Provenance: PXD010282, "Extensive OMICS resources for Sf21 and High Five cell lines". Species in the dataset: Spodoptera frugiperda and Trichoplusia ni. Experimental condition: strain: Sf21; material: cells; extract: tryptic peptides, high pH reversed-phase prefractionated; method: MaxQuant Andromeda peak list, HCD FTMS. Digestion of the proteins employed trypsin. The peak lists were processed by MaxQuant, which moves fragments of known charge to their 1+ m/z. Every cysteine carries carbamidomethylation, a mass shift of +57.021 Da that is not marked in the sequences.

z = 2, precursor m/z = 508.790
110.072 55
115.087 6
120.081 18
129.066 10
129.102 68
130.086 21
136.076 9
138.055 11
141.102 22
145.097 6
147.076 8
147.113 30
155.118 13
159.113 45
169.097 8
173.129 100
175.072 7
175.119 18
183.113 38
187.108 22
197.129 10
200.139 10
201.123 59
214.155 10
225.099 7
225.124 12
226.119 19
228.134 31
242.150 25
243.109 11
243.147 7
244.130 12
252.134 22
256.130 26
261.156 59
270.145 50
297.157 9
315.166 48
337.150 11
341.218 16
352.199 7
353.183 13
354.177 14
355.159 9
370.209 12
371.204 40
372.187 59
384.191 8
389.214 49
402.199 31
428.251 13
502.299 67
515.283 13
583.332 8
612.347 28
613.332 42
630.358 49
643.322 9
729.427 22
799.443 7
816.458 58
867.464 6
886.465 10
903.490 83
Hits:
1) ISSVQIQNK	0.99
PTMs: none | Formula: C43H77N13O15 | Bond coverage: 8 of 8 | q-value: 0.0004 | Precursor neutral mass: 1015.565 Da | Order not fixed by the main ion series: none
Assignments:
129.102 → y1-H2O
130.086 → y1-NH3
147.076 → int. SS-CO
147.113 → y1
159.113 → int. SV-CO
169.097 → int. SV-H2O
173.129 → a2
175.072 → int. SS
183.113 → b2-H2O
187.108 → int. SV
200.139 → int. VQ-CO
201.123 → b2
214.155 → int. QI-CO
228.134 → int. VQ
242.150 → int. QI
243.109 → int. QN
243.147 → y2-H2O
244.130 → y2-NH3
261.156 → y2
270.145 → b3-H2O
297.157 → int. SVQ-H2O
315.166 → int. SVQ
341.218 → int. VQI
370.209 → int. QIQ
371.204 → y3-H2O
372.187 → y3-NH3
389.214 → y3
402.199 → int. SSVQ
428.251 → int. SVQI
502.299 → y4
515.283 → b5
613.332 → y5-NH3
630.358 → y5
729.427 → y6
816.458 → y7
886.465 → y8-NH3
903.490 → y8